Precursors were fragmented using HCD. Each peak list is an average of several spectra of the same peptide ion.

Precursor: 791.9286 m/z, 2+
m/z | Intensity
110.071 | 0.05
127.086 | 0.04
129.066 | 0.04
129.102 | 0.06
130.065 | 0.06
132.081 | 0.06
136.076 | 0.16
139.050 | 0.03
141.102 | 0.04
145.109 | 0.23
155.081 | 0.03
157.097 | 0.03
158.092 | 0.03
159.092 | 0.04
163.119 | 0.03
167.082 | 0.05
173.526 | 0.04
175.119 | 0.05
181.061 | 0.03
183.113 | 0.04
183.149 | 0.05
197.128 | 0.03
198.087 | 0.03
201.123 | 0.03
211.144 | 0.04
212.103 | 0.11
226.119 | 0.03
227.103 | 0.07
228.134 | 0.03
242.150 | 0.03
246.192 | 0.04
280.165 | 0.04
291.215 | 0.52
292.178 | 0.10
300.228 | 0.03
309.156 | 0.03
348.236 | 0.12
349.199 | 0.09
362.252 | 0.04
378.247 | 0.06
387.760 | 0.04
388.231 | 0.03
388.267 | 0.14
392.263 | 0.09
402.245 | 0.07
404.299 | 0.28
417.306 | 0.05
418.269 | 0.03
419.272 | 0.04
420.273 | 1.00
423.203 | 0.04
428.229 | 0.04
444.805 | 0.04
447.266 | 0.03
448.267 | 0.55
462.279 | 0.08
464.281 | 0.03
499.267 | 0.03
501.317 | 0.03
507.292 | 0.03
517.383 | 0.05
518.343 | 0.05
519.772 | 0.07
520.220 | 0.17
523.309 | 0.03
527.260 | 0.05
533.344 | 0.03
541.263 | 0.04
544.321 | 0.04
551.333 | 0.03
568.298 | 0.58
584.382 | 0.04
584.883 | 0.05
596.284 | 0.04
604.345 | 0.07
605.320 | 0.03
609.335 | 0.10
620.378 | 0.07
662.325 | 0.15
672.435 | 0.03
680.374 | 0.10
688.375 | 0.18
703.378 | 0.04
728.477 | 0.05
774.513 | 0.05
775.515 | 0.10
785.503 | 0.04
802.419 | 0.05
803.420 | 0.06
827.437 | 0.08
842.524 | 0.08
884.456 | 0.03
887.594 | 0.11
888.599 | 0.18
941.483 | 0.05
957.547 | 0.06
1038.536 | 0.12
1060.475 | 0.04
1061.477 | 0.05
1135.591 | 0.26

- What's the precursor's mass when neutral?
  The value is 1581.843 Da, the product of (m/z − 1.00728) and 2.

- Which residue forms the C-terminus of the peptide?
  Arginine, symbol R.

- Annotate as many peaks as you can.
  {"175.119": "y1", "609.335": "y5", "680.374": "y6", "827.437": "y7", "941.483": "y8", "1038.536": "y9", "519.772": "y9^2+", "1135.591": "y10", "568.298": "y10^2+", "292.178": "b1", "349.199": "b2", "448.267": "b3", "158.092": "y1-NH3", "420.273": "a3", "309.156": "int PPN", "527.260": "int PPNFA", "145.109": "intact tag"}

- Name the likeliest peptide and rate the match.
  * [+144.1021]-FGVPPNFASFSIR | 99%